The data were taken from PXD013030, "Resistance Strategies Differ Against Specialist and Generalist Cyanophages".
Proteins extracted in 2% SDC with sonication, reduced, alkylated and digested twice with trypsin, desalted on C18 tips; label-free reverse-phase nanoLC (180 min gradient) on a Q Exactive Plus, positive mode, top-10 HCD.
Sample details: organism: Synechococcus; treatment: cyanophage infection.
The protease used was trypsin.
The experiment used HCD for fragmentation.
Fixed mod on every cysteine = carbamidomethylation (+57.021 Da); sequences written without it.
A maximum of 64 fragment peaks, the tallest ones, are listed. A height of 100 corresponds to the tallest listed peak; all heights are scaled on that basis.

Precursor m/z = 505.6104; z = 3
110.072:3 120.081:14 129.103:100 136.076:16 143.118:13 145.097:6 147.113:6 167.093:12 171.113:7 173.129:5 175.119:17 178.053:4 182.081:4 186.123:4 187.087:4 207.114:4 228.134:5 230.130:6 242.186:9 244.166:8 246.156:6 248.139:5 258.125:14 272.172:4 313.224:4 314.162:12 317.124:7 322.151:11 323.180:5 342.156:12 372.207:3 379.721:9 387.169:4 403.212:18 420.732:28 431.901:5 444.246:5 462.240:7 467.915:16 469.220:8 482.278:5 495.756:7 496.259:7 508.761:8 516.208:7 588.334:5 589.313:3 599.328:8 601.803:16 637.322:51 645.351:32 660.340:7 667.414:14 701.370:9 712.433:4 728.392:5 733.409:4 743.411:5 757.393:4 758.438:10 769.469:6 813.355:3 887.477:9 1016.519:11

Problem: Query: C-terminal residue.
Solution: Arginine, symbol R.

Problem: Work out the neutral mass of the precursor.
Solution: That works out to 1513.809 Da: (m/z − 1.00728) × 3.

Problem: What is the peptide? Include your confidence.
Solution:
1. LKAWEEIGGKPMR (prob. 0.99)

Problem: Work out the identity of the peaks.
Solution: y11++ 637.322, y6 645.351, y3 403.212, y1 175.119, y12+++ 467.915, y10++ 601.803, y9 1016.519, y7 758.438, b2 242.186, y7++ 379.721, y12++ 701.370, y8 887.477, y9++ 508.761, AWEE internal 516.208, IGG internal 228.134, y8++ 444.246, y5 588.334, y6++ 323.180, b4-NH3 482.278, AWE internal 387.169, b3 313.224, b6 757.393